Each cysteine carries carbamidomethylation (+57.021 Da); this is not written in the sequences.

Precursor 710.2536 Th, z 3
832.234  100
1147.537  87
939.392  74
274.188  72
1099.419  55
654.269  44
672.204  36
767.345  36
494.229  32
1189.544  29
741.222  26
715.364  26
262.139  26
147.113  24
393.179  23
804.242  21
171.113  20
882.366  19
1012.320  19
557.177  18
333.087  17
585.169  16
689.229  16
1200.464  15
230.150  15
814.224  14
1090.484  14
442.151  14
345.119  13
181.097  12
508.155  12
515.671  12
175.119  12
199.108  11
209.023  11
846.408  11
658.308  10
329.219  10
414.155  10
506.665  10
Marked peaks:
  147.113 y1
  262.139 y2
  393.179 y3
  494.229 y4
  767.345 y6
  882.366 y7
  939.392 y8
  1099.419 y9
  1200.464 y10
  442.151 b4
  557.177 b5
  672.204 b6
  832.234 b7
  515.671 b9^2
  814.224 b7-H2O
  1012.320 b9-H2O
  506.665 b9-H2O^2
  414.155 a4
  804.242 a7
  171.113 internal PT-CO
  181.097 internal PT-H2O
  199.108 internal PT
  333.087 internal CGD
  508.155 internal CTMD
Putative peptide: SCGHDDCPTCGDICTMDK
How sure: 99%
Elemental formula: C79H125N25O34S5
Mass error: -1.6 ppm
Explained intensity: 61%
Bond coverage: 13 of 17
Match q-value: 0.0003
Residues the ladder does not order: S1-H4, I13-C14
Probable second peptide in the scan: TKVDEMPNDIEK (2+, m/z 709.85): b2 230.150, b3 329.219, y6 715.364, y7 846.408, y10 1189.544

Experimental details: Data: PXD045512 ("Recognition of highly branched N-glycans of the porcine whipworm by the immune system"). Sample origin: Trichuris suis. Peptides were generated by digestion with trypsin. The measurements were made on Q Exactive.